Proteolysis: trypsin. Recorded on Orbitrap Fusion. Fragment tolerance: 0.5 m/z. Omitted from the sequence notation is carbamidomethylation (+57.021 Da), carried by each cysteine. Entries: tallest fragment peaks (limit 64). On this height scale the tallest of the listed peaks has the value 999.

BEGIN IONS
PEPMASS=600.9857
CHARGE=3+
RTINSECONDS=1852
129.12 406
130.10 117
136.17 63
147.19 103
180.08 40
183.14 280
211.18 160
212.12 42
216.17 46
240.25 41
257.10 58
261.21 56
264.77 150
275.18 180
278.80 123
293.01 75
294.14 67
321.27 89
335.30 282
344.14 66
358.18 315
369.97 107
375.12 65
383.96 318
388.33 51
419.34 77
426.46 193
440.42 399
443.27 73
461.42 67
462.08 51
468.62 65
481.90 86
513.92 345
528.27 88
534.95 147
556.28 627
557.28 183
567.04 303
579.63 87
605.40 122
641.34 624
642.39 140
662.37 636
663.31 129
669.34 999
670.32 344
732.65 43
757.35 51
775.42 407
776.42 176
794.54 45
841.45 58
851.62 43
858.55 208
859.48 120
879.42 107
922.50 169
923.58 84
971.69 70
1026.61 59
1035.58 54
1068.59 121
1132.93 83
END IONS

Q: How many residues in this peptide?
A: Residues: 16.

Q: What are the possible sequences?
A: FRDHIPLM[Oxidation]IGGSGEKK
Reliability: high, 99%

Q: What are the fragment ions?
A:
129.12	y1-H2O
147.19	y1
257.10	y2-H2O
275.18	y2
278.80	b4++
335.30	b5++
383.96	b6++
388.33	y8++
419.34	b3
440.42	b7++
443.27	y4-H2O
461.42	y4
513.92	b8++
528.27	a4
556.28	b4
557.28	b4 isotope
567.04	y11++
605.40	y6
641.34	a5
662.37	y7
663.31	y7 isotope
669.34	b5
670.32	b5 isotope
775.42	y8
776.42	y8 isotope
879.42	b7
922.50	y9
923.58	y9 isotope
1026.61	b8
1035.58	y10

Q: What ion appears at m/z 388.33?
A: What appears at m/z 388.33 is y8++, namely the last 8 residues (IGGSGEKK), charge 2+.

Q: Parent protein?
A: Luciferase-like oxidoreductase (MSMEI_3535, I7FMR4), residues 172 to 187.

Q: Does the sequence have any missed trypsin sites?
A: n = 2; after R2 and K15.